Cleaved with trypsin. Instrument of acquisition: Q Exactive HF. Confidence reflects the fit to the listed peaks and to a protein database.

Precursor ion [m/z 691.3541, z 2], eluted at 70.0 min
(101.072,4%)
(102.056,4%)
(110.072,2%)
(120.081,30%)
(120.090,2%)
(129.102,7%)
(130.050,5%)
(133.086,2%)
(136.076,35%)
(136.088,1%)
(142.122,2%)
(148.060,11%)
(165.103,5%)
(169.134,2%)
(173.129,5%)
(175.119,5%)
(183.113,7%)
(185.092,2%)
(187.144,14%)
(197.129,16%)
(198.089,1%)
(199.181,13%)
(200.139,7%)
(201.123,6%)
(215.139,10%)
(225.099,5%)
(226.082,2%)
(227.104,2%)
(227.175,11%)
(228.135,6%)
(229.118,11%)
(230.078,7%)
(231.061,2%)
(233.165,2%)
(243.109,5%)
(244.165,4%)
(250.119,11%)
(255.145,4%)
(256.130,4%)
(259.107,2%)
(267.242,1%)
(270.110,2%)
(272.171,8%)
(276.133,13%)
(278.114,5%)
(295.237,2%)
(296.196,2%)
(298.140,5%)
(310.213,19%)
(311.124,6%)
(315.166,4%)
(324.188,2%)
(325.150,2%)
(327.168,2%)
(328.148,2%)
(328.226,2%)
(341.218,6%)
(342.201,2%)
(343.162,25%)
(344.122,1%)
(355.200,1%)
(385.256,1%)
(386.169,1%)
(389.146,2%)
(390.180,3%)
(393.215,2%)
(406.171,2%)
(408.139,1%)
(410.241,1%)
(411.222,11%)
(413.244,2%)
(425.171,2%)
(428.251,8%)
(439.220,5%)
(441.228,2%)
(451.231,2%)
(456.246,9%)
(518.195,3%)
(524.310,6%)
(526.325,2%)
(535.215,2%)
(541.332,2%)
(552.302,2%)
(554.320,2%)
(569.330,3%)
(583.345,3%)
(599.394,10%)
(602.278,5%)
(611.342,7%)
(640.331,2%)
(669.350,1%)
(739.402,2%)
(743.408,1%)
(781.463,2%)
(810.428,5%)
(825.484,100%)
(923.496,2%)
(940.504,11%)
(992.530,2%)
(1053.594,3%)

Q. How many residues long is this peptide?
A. 11 residues.

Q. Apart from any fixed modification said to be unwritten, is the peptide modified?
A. No.

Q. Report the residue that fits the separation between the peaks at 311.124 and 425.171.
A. The gap comes to 114.047. The residue that fits is asparagine (N), residue mass 114.043.

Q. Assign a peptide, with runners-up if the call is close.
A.
1. LDNILLFQNYE: almost certain

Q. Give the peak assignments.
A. 148.06 is y1 | 311.12 is y2 | 425.17 is y3 | 229.12 is b2 | 343.16 is b3 | 456.25 is b4 | 569.33 is b5 | 130.05 is y1-H2O | 408.14 is y3-NH3 | 535.22 is y4-H2O | 325.15 is b3-H2O | 439.22 is b4-NH3 | 552.30 is b5-NH3 | 201.12 is a2 | 315.17 is a3 | 428.25 is a4 | 541.33 is a5 | 341.22 is internal NIL | 390.18 is internal FQN | 406.17 is internal QNY | 101.07 is Q immonium | 102.06 is E immonium | 120.08 is F immonium | 136.08 is Y immonium

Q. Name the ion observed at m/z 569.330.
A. Peak m/z 569.330 -> b5: the first 5 residues (LDNIL), charge 1+.

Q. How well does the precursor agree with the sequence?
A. By calculation the m/z is 691.3535, which means an error of +0.8 ppm.

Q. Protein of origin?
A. B-cell receptor CD22 (Cd22, P35329), residues 57 to 67.

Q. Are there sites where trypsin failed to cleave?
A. None.